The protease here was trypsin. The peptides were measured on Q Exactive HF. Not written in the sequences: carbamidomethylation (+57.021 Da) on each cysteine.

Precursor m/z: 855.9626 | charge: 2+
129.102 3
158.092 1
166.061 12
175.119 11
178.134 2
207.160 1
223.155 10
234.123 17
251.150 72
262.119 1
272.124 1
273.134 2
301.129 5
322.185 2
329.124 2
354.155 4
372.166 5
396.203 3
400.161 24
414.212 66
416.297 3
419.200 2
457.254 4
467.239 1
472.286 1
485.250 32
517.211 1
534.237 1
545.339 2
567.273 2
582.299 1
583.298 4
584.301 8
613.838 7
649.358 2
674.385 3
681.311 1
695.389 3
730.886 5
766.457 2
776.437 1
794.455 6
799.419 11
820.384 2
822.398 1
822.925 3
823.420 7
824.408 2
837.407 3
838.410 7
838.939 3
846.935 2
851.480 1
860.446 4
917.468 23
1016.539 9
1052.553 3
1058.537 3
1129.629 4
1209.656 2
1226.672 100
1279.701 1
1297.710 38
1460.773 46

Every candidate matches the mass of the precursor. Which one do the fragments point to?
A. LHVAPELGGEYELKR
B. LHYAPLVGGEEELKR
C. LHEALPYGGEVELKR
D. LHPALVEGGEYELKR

Selected: B, LHYAPLVGGEEELKR. Matched b and y ions per candidate: 7 for A, 22 for B, 7 for C and 7 for D.

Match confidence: 0.99
Fragment matches: 158.092 = y1-NH3 | 175.119 = y1 | 223.155 = a2 | 251.150 = b2 | 273.134 = internal-HY-CO | 301.129 = internal-HY | 372.166 = internal-HYA | 396.203 = b3-H2O | 414.212 = b3 | 416.297 = y3 | 457.254 = a4 | 467.239 = b4-H2O | 485.250 = b4 | 545.339 = y4 | 582.299 = b5 | 613.838 = y11^2 | 649.358 = y12^2 | 674.385 = y5 | 695.389 = b6 | 730.886 = y13^2 | 766.457 = a7 | 776.437 = b7-H2O | 794.455 = b7 | 799.419 = y14^2 | 851.480 = b8 | 860.446 = y7 | 917.468 = y8 | 1016.539 = y9 | 1129.629 = y10 | 1209.656 = y11-NH3 | 1226.672 = y11 | 1279.701 = y12-H2O | 1297.710 = y12 | 1460.773 = y13